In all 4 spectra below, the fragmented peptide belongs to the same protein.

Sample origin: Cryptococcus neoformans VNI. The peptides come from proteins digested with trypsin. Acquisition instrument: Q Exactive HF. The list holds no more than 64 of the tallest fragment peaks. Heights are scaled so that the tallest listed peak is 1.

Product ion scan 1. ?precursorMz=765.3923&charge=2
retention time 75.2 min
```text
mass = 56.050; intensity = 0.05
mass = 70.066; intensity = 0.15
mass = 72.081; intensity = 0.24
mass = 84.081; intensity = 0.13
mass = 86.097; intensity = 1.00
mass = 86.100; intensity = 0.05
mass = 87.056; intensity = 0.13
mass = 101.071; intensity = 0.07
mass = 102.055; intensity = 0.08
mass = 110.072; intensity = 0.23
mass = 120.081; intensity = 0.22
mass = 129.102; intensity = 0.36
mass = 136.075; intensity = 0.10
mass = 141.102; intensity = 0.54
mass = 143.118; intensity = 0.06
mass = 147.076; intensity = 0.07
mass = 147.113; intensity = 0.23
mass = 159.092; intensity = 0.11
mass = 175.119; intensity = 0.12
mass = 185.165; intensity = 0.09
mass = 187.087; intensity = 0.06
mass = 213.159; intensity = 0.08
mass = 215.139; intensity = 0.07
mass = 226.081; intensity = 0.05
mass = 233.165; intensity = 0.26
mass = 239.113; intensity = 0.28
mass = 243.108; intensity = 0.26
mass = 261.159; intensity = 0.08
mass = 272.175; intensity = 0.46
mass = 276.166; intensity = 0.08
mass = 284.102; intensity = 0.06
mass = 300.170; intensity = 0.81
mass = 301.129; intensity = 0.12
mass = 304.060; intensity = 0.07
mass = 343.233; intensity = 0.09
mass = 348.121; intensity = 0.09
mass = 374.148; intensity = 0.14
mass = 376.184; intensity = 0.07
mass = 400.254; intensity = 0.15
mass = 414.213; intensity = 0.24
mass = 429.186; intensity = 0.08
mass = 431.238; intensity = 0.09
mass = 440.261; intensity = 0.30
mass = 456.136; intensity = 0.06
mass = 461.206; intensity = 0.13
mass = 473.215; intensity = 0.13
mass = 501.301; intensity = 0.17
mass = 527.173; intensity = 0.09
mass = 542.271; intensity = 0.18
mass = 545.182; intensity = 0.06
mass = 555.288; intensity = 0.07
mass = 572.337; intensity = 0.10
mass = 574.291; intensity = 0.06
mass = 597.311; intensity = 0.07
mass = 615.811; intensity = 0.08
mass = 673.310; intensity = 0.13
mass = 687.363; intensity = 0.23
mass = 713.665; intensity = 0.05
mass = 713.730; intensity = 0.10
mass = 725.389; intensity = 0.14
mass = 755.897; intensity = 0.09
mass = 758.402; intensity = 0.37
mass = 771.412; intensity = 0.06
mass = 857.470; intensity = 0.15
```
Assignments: y1+ +K at 147.113, y3+ +PV at 343.233, y4+ +G at 400.254, y5+ +T at 501.301, y6+ +A at 572.337, y7+ +D at 687.363, y8+ +A at 758.402, y9+ +V at 857.470, y12++ +NQM at 615.811, b2+ +IW at 300.170, b3+ +N at 414.213, b4+ +Q at 542.271, b5+ +M at 673.310, y1-H2O+ at 129.102, a2+ at 272.175, int. NQ at 243.108, int. WN at 301.129, int. NQM at 374.148, int. WNQ at 429.186, int. NQMV at 473.215, P immonium at 70.066, V immonium at 72.081, K-NH3 immonium at 84.081, L/I immonium at 86.097, N immonium at 87.056, Q immonium at 101.071, W immonium at 159.092
Candidates:
- IWNQMVADATGPVK (prob. 99%)
Probable second peptide in the scan: EDNDAMMGLDPAPR (2+, m/z 766.33): y1+ at 175.119, y4+ at 440.261, b5+ at 545.182, y5+ at 555.288, y7+ at 725.389

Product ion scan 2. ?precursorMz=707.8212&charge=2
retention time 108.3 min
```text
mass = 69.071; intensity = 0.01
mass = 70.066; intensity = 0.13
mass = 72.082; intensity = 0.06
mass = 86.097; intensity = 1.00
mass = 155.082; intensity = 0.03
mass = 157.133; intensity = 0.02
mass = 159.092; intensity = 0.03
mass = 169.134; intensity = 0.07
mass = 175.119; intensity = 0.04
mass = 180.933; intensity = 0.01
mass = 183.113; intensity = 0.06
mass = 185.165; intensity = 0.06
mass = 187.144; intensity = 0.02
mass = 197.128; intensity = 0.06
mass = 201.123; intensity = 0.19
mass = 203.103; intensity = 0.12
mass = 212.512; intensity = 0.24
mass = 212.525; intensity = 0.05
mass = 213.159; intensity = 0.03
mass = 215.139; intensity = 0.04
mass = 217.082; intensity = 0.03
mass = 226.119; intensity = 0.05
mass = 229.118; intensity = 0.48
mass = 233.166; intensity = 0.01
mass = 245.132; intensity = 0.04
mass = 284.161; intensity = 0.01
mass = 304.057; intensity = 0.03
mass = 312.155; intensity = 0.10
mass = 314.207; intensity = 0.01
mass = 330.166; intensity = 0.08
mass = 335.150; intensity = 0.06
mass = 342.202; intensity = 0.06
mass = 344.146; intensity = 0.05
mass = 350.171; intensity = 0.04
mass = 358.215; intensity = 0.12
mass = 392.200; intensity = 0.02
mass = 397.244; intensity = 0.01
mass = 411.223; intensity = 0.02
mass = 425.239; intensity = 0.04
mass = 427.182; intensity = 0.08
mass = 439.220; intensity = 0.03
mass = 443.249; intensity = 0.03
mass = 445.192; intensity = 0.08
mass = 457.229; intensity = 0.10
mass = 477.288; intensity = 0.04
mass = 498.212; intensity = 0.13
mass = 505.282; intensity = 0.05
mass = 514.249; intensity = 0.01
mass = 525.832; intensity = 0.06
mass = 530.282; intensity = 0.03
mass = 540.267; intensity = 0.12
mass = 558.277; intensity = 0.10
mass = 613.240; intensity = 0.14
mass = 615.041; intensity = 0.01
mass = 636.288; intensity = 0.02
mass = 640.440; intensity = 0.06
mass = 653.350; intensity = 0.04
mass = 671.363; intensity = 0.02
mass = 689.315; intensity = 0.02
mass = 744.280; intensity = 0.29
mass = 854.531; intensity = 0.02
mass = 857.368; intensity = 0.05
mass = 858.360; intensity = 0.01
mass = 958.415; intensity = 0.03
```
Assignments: y1+ +R at 175.119, y2+ +C(cam) at 335.150, y3+ +Y at 498.212, y4+ +D at 613.240, y5+ +M at 744.280, y6+ +I at 857.368, y7+ +T at 958.415, b2+ +ID at 229.118, b3+ +L at 342.202, b4+ +D at 457.229, b5+ +T at 558.277, b6+ +I at 671.363, b4-H2O+ at 439.220, b5-H2O+ at 540.267, b6-H2O+ at 653.350, a2+ at 201.123, a3+ at 314.207, a5+ at 530.282, int. TI-CO at 187.144, int. TI-H2O at 197.128, int. TI at 215.139, int. DT at 217.082, int. IM at 245.132, int. LDT-H2O at 312.155, int. LDT at 330.166, int. DLD at 344.146, int. LDTI at 443.249, int. DLDT at 445.192, L/I immonium at 86.097
Candidates:
- IDLDTIMDYC(cam)R (prob. 99%)

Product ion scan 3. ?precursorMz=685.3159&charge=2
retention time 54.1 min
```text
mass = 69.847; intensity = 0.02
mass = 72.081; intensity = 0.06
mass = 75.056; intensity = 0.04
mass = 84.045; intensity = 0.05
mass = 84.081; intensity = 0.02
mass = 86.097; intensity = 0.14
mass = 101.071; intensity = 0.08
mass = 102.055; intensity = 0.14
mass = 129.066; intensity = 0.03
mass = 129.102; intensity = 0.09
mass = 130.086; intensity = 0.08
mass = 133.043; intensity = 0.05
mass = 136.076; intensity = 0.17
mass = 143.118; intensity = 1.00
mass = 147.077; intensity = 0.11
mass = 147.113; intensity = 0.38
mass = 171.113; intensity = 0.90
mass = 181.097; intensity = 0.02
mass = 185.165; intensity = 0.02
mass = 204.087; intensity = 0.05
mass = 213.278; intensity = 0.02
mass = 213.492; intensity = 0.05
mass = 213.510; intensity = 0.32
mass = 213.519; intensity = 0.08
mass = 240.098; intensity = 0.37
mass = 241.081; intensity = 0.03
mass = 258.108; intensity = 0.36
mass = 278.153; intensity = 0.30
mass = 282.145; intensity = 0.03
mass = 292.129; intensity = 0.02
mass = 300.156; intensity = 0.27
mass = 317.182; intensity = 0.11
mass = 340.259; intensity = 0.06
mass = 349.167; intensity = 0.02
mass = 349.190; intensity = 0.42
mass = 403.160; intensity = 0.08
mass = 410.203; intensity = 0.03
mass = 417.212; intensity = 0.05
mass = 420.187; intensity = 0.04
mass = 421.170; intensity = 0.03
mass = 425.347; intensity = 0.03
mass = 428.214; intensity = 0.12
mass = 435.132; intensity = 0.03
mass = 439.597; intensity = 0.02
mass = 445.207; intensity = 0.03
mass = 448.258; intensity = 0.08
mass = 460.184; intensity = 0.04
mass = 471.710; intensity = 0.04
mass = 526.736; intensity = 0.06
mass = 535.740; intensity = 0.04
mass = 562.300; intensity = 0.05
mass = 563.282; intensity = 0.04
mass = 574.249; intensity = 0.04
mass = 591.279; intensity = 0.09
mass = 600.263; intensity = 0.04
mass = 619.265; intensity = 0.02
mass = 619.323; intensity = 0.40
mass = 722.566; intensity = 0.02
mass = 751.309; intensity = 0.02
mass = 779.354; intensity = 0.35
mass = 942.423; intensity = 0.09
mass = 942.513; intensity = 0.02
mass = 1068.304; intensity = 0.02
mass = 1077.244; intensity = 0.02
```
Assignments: y1+ +K at 147.113, y2+ +M at 278.153, y3+ +A at 349.190, y4+ +V at 448.258, y5+ +N at 562.300, y6+ +G at 619.323, y7+ +C(cam) at 779.354, y8+ +Y at 942.423, y8++ at 471.710, y9++ +Q at 535.740, y10++ +E at 600.263, b2+ +GI at 171.113, b3+ +E at 300.156, b4+ +Q at 428.214, b5+ +Y at 591.279, b6+ +C(cam) at 751.309, y1-H2O+ at 129.102, y1-NH3+ at 130.086, b3-H2O+ at 282.145, b4-H2O+ at 410.203, b5-NH3+ at 574.249, a2+ at 143.118, a5+ at 563.282, int. EQ-H2O at 240.098, int. EQ at 258.108, int. QY at 292.129, int. EQY-H2O at 403.160, int. EQY at 421.170, V immonium at 72.081, E-H2O immonium at 84.045, K-NH3 immonium at 84.081, L/I immonium at 86.097, Q immonium at 101.071, E immonium at 102.055, C(cam) immonium at 133.043, Y immonium at 136.076
Candidates:
- GIEQYC(cam)GNVAMK (prob. 99%)

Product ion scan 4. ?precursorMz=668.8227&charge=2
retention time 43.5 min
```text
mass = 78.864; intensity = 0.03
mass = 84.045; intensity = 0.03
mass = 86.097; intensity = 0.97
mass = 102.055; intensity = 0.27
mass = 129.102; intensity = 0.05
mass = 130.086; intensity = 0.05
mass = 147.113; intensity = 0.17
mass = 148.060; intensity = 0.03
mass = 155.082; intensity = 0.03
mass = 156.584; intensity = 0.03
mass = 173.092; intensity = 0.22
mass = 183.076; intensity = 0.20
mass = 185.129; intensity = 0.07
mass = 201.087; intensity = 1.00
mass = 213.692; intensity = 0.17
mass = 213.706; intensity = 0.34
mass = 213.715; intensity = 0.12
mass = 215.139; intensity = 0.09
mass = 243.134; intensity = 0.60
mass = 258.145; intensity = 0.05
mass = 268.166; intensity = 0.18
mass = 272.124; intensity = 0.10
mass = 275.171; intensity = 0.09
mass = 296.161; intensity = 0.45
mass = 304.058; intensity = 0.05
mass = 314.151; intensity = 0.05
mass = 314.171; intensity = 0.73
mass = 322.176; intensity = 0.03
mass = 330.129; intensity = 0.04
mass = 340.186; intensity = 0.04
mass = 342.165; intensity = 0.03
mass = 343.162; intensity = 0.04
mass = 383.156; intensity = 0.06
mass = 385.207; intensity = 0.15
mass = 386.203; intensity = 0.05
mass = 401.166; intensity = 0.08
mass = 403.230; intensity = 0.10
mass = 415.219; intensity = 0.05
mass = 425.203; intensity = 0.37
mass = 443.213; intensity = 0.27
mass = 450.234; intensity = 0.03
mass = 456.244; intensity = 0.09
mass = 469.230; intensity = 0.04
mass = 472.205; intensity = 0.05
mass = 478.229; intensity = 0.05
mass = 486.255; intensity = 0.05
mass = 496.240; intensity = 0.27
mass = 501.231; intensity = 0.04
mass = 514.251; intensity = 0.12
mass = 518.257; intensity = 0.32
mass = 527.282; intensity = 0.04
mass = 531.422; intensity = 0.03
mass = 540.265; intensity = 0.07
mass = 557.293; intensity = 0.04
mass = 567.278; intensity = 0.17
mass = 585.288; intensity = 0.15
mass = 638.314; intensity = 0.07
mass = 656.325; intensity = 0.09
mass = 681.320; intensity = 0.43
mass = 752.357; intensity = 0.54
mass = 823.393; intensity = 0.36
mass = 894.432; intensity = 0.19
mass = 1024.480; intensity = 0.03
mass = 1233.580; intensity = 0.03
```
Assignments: y1+ +K at 147.113, y2+ +Q at 275.171, y3+ +Q at 403.230, y4+ +D at 518.257, y5+ +Y at 681.320, y6+ +A at 752.357, y7+ +A at 823.393, y8+ +A at 894.432, b2+ +EA at 201.087, b3+ +L at 314.171, b4+ +E at 443.213, b5+ +A at 514.251, b6+ +A at 585.288, b7+ +A at 656.325, y1-H2O+ at 129.102, y1-NH3+ at 130.086, y2-NH3+ at 258.145, y3-NH3+ at 386.203, y4-NH3+ at 501.231, b2-H2O+ at 183.076, b3-H2O+ at 296.161, b4-H2O+ at 425.203, b5-H2O+ at 496.240, b6-H2O+ at 567.278, b7-H2O+ at 638.314, a1+ at 102.055, a2+ at 173.092, a4+ at 415.219, a5+ at 486.255, a6+ at 557.293, int. AL at 185.129, int. LE-CO at 215.139, int. LE at 243.134, int. EAA at 272.124, int. EAAA at 343.162, int. ALEA at 385.207, E-H2O immonium at 84.045, L/I immonium at 86.097
Candidates:
- EALEAAAYDQQK (prob. 99%)

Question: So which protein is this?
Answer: Argonaute (CNAG_04609, J9VW13).

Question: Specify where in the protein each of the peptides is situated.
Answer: IWNQMVADATGPVK (91-104), EALEAAAYDQQK (105-116), IDLDTIMDYCR (163-173), GIEQYCGNVAMK (625-636).

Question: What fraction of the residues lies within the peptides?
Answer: The covered part amounts to 49 of 927 residues (5%).